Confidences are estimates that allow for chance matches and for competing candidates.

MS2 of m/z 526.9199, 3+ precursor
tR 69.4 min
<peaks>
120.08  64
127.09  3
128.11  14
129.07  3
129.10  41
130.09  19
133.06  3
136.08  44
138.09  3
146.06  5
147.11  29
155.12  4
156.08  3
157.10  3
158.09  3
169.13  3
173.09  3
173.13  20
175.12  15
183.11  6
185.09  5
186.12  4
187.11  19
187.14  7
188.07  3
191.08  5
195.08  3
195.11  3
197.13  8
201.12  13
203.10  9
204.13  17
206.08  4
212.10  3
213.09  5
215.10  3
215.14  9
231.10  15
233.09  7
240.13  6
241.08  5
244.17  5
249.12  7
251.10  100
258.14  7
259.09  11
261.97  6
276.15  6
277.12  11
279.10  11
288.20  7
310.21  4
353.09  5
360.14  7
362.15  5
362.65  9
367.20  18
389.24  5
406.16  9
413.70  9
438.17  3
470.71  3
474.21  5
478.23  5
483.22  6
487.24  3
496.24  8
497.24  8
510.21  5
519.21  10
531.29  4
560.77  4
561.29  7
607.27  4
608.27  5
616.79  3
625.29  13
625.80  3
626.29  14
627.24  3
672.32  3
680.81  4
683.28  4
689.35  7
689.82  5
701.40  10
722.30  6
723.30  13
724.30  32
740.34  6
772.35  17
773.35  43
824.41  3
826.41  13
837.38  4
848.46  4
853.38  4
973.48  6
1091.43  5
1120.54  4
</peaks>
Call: VTEEFFHQGDIEK (99%)
Modifications: none
Elemental formula: C71H103N17O24
Intensity explained: 33%
Cleavages seen: 11 of 12
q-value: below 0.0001
Protein match: High affinity 3',5'-cyclic-AMP phosphodiesterase 7A (PDE7A, Q13946)
Location: 380-392
Species: Homo sapiens
Stretches of unproven order: G9-D10
Peak labels: 120.08: Imm-F; 129.10: y1-H2O+; 130.09: y1-NH3+; 147.11: y1+; 173.13: a2+; 183.11: b2-H2O+; 201.12: b2+; 258.14: y2-H2O+; 276.15: y2+; 360.14: TEE internal; 389.24: y3+; 406.16: EEF internal; 413.70: y7++; 438.17: HQGD internal; 478.23: y8-H2O++; 487.24: y8++; 560.77: y9++; 561.29: y5+; 616.79: y10-NH3++; 625.29: y10++; 672.32: y6-NH3+; 680.81: y11-H2O++; 689.35: y6+; 689.82: y11++; 740.34: y12++; 826.41: y7+; 973.48: y8+; 1120.54: y9+

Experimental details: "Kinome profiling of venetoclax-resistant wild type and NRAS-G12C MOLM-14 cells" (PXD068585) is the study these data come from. The specimen is from Homo sapiens. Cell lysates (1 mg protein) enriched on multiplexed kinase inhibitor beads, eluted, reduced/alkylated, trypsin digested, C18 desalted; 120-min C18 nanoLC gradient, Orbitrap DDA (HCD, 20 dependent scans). Sample conditions: strain: MOLM-14; material: cells; genotype: NRAS G12C; extract: multiplexed kinase inhibitor bead enrichment. Proteolysis was carried out with trypsin. Data were collected with HCD fragmentation on Q Exactive HF.